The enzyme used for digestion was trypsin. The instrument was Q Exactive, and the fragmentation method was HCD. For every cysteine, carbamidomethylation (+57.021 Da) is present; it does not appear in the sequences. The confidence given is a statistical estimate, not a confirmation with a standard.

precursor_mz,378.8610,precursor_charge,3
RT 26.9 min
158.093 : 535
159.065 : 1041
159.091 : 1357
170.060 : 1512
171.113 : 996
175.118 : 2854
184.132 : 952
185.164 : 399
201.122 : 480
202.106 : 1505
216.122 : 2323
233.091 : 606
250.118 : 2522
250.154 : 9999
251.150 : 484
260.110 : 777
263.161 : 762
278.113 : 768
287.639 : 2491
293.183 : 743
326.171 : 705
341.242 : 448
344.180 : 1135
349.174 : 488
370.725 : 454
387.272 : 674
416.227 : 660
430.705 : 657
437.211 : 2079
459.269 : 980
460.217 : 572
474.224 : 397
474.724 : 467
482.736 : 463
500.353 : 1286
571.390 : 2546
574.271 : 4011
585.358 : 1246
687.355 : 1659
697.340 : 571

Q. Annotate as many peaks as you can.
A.
mz,ion
158.093,y1-NH3+
171.113,b2+
175.118,y1+
287.639,y4++
344.180,y5++
437.211,y3+
474.224,y7-NH3++
474.724,y7-NH3++ isotope
482.736,y7++
574.271,y4+
687.355,y5+

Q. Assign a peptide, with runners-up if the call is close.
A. GLNYLHFDR
Match confidence: firm

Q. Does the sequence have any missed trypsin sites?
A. Zero missed sites.